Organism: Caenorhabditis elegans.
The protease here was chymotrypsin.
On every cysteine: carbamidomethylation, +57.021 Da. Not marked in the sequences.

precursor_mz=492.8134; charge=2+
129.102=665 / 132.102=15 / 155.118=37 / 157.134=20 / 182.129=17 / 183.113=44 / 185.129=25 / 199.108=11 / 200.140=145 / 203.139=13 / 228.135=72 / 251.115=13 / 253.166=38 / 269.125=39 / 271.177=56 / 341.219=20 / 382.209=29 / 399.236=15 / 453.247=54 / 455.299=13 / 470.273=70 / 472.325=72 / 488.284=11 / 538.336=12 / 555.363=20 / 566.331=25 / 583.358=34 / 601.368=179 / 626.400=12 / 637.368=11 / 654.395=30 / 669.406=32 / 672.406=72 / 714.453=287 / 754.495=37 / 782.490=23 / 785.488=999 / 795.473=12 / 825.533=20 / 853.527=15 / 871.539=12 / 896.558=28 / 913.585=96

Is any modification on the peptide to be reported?
Negative.

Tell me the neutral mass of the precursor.
983.612 Da. Working: subtract the proton mass 1.00728 from the m/z, then multiply by 2.

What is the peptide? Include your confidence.
AKAIERIAL
Probability correct: 90%

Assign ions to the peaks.
| m/z | ion |
|---|---|
| 132.102 | y1 |
| 203.139 | y2 |
| 472.325 | y4 |
| 601.368 | y5 |
| 714.453 | y6 |
| 785.488 | y7 |
| 913.585 | y8 |
| 200.140 | b2 |
| 271.177 | b3 |
| 669.406 | b6 |
| 782.490 | b7 |
| 853.527 | b8 |
| 185.129 | y2-H2O |
| 455.299 | y4-NH3 |
| 583.358 | y5-H2O |
| 896.558 | y8-NH3 |
| 182.129 | b2-H2O |
| 183.113 | b2-NH3 |
| 253.166 | b3-H2O |
| 754.495 | a7 |
| 825.533 | a8 |
| 399.236 | internal IER |
| 470.273 | internal AIER |

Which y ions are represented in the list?
y1, y2, y4, y5, y6, y7 and y8.